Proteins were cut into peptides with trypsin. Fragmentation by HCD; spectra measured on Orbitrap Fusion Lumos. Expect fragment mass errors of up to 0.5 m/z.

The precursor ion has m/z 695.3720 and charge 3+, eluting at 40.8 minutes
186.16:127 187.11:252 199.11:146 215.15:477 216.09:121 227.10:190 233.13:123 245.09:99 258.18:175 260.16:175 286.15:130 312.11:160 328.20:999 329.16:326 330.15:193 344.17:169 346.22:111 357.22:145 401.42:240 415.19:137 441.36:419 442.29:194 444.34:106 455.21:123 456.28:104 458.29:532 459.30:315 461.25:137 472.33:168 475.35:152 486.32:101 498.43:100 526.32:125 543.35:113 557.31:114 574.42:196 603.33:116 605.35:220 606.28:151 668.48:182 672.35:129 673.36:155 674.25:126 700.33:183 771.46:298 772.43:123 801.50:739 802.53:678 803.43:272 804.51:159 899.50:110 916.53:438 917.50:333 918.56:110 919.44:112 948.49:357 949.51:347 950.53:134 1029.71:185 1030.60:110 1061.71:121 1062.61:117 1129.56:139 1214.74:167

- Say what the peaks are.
  y4 461.25, y5 +I 574.42, y6 +V 673.36, y7 +E 802.53, y8 +N 916.53, y9 +L 1029.71, y11 +GQ 1214.74, b2 +WV 286.15, b3 +E 415.19, b6 +DAV 700.33, b7 +A 771.46, y4-NH3 444.34, a2 258.18, a6 672.35, b7 M+1 772.43, y7 M+1 803.43, y9 M+1 1030.60

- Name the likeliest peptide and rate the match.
  WVEDAVAVGQLNEVINTVK (firm)

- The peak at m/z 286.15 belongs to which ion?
  m/z 286.15 is assigned as b2, that is, the first 2 residues (WV), charge 1+.

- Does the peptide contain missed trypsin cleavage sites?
  No.

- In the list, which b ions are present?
  b2, b3, b6 and b7.